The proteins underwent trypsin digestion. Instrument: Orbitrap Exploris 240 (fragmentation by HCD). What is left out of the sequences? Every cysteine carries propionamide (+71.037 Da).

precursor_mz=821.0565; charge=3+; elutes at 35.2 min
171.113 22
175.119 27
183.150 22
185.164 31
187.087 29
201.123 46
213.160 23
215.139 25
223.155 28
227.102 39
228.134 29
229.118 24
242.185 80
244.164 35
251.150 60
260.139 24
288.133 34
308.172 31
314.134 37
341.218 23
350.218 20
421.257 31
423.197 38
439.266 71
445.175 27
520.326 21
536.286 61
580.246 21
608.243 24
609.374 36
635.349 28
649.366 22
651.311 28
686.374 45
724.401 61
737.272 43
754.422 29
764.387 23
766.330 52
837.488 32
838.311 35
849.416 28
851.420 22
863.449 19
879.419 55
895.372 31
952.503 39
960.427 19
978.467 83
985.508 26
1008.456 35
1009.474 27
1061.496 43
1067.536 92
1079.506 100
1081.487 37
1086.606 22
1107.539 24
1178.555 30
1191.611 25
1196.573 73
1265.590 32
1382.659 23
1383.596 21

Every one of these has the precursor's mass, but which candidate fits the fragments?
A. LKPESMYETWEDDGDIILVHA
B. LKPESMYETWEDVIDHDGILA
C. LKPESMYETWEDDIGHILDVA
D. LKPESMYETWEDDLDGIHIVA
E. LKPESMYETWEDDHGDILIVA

D = LKPESMYETWEDDLDGIHIVA. Match counts for b and y ions: 11 for A, 9 for B, 11 for C, 13 for D and 10 for E.

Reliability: 99%
Fragment matches: 1079.506 [b9] | 1067.536 [y10] | 978.467 [b8] | 242.185 [b2] | 1196.573 [y11] | 439.266 [y4] | 724.401 [y7] | 879.419 [y15-H2O^2+] | 1061.496 [b9-H2O] | 952.503 [y9] | 423.197 [int(DGIH)] | 314.134 [int(PES)] | 609.374 [y6] | 837.488 [y8] | 1265.590 [b10] | 421.257 [y4-H2O] | 308.172 [int(GIH)] | 1178.555 [y11-H2O] | 849.416 [b7] | 445.175 [int(PESM)] | 608.243 [int(PESMY)] | 1382.659 [y12] | 171.113 [y2-H2O] | 350.218 [int(HIV)]